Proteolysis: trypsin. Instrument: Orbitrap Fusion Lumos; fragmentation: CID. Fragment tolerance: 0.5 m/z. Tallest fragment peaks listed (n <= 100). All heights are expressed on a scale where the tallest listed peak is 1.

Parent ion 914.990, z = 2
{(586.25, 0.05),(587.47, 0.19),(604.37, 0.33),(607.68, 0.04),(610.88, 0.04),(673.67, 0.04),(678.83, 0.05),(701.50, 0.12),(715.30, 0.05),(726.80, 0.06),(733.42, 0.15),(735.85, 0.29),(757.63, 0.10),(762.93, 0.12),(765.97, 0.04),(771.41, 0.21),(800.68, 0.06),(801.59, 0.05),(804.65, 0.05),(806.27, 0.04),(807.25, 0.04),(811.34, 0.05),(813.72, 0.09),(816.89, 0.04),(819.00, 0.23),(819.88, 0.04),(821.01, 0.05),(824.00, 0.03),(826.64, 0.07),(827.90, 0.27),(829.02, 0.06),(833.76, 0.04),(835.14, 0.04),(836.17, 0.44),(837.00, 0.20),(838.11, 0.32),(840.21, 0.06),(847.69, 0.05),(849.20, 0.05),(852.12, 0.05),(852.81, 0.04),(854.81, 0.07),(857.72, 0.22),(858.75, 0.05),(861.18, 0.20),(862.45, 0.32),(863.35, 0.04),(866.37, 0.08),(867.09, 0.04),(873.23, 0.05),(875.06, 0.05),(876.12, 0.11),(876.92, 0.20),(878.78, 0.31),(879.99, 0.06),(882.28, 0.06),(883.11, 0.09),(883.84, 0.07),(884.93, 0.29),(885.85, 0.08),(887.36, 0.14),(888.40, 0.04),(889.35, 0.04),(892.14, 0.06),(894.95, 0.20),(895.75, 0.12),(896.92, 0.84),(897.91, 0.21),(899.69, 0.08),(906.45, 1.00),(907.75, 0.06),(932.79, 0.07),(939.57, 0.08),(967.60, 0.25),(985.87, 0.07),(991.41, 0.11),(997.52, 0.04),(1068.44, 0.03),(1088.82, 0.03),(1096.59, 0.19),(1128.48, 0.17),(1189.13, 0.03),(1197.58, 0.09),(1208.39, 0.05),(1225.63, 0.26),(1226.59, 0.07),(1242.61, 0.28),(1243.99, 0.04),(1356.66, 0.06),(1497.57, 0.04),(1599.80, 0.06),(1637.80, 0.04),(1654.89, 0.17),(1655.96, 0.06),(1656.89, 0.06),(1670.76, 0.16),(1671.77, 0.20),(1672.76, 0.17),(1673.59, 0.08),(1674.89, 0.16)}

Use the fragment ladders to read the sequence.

Precursor m/z = 914.990, charge = 2+, neutral mass = 1827.965 Da.

y ions: C-terminus first, starting mass water plus a proton (19.018):
y ion 604.37: +585.35 = a stretch of undetermined residues
y ion 733.42: +129.05 = E
y ion 862.45: +129.03 = E
y ion 991.41: +128.96 = E
y ion 1128.48: +137.07 = H
y ion 1242.61: +114.13 = N
From the final y ion to the full peptide (MH+): 586.36 = K(+229.16) with the terminal +229.16

b series | from N-terminus | start H+ (1.007):
b1 587.47: +586.46 = K(+229.16) with the terminal +229.16
b2 701.50: +114.03 = N
b4 967.60: +266.10 = maybe E + H; order not shown
b5 1096.59: +128.99 = E
b6 1225.63: +129.04 = E
b7 1356.66: +131.03 = M
b ion 1654.89: +298.23 = a stretch of undetermined residues
Interval from the last b ion to the full peptide (MH+ less H2O): 156.07 = R

Together the steps give [+229.1629]-K[+229.1629]NHEEEM[298.23]R, with each open stretch written as its mass.

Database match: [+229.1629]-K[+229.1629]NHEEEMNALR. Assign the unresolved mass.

NAL accounts for the 298.23 gap (calc. 298.164).
Calculated mass 1827.967 Da; observed 1827.965 Da.

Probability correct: 99%
What each peak is: 587.47 b1, 604.37 y5, 701.50 b2, 715.30 y6-H2O, 733.42 y6, 735.85 b8^2, 771.41 b9^2, 862.45 y7, 863.35 y7 M+1, 906.45 p-H2O^2, 939.57 a4, 967.60 b4, 991.41 y8, 1096.59 b5, 1128.48 y9, 1225.63 b6, 1226.59 b6 M+1, 1242.61 y10, 1356.66 b7, 1637.80 b10-NH3, 1654.89 b10, 1655.96 b10 M+1